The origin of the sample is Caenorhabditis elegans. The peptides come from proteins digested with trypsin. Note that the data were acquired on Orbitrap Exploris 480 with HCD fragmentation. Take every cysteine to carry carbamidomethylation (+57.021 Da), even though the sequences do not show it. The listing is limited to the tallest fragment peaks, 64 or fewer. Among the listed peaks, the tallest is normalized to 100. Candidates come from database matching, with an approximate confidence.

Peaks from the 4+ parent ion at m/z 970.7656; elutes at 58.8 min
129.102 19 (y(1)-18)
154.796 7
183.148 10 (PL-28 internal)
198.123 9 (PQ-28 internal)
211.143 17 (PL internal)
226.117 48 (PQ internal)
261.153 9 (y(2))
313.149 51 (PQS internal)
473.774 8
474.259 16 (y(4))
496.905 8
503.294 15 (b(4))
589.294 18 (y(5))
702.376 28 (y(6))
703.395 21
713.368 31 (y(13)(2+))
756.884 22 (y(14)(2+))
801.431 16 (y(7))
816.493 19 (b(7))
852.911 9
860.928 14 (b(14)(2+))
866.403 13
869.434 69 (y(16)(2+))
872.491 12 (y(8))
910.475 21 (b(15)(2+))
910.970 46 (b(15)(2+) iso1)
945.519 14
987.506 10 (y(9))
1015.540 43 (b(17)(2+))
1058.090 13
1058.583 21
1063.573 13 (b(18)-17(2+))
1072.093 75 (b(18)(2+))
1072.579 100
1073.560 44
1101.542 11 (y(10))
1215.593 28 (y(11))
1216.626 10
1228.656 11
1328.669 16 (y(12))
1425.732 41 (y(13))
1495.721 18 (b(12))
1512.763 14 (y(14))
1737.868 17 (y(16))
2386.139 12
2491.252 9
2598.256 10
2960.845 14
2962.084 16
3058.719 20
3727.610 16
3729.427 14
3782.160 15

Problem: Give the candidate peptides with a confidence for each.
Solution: KFQVSILEQCFDKPVPLIPQSPLNNDAVIDNVNK (confidence 99%)